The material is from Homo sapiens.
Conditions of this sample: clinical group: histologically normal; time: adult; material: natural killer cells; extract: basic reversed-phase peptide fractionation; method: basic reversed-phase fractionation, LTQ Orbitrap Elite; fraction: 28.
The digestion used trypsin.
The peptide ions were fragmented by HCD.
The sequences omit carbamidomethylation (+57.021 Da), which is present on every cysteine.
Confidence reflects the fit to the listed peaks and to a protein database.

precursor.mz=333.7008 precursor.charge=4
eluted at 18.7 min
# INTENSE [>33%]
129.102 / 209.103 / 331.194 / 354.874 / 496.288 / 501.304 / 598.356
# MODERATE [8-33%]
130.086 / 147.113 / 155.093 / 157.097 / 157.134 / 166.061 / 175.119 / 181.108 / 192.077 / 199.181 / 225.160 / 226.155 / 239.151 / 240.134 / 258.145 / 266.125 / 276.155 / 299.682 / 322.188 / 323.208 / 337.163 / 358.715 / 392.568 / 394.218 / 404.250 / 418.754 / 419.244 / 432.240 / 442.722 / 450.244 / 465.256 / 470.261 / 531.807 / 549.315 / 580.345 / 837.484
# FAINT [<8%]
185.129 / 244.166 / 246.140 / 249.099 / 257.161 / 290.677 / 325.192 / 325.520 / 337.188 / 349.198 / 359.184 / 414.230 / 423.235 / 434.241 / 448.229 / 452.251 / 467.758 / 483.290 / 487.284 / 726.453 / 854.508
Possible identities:
  [Carbamyl]-LLAHQKPPKEK, 99%
Modified residues: carbamylation on the N-terminus
Monoisotopic mass: 1330.7721 Da
Precursor error: +1.5 ppm
Cleavages seen: 10 of 10
Protein's organism: Homo sapiens
Precursor neutral mass: 1330.774 Da
Order taken from the database: none
Fragment matches: 129.10 is a1 | 130.09 is y1-NH3 | 147.11 is y1 | 157.10 is b1 | 157.13 is LA-CO internal | 181.11 is AH-CO internal | 185.13 is LA internal | 209.10 is AH internal | 226.16 is KP internal | 257.16 is QK internal | 258.15 is y2-H2O | 266.13 is HQ internal | 276.16 is y2 | 290.68 is y5-H2O++ | 299.68 is y5++ | 322.19 is LAH internal | 323.21 is b3-H2O | 331.19 is y8+++ | 337.16 is AHQ internal | 354.87 is y9+++ | 358.72 is b6-H2O++ | 392.57 is y10+++ | 394.22 is HQK internal | 404.25 is y3 | 418.75 is y7-H2O++ | 419.24 is y7-NH3++ | 450.24 is LAHQ internal | 452.25 is PPKE internal | 465.26 is AHQK internal | 483.29 is y4-H2O | 487.28 is y8-H2O++ | 496.29 is y8++ | 501.30 is y4 | 531.81 is y9++ | 580.35 is y5-H2O | 598.36 is y5 | 726.45 is y6 | 837.48 is y7-NH3 | 854.51 is y7